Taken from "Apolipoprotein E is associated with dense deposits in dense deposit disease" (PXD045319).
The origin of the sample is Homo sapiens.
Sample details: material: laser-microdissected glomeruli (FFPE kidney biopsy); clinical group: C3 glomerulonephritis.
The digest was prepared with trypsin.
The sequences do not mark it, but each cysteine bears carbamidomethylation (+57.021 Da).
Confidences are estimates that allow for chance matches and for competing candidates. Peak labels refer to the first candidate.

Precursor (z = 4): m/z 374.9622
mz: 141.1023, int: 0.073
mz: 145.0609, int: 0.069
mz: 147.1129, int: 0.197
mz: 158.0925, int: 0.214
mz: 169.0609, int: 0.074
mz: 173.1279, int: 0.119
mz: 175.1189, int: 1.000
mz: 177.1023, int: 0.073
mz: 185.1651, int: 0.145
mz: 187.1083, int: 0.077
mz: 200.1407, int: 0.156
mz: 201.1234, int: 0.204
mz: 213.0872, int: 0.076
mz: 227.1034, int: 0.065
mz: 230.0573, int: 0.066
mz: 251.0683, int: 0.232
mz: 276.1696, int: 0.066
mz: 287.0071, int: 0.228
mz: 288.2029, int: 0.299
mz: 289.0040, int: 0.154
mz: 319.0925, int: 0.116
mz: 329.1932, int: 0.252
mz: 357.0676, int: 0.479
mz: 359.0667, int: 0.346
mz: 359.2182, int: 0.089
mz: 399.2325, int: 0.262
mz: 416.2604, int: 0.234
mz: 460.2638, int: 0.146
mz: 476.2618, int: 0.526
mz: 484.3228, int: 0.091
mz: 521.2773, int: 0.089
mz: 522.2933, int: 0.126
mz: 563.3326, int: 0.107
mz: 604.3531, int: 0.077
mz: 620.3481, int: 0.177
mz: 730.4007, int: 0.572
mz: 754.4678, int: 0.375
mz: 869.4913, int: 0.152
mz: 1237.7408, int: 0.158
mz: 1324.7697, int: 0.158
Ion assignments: a2 at 145.06, y1-NH3 at 158.09, y1 at 175.12, y2 at 288.20, y4 at 484.32, y7 at 754.47, y8 at 869.49, y11 at 1237.74, y12 at 1324.77
Possible sequences:
1) DGSLRVN(deam)GGRPVLR (confident, 98%)
PTMs: deamidation on N7
Molecular formula: C62H109N23O20
Share of listed intensity explained: 31%
Taxon: Homo sapiens
Order taken from the database: D1-G2, L4-V6, G8-R10, P11-V12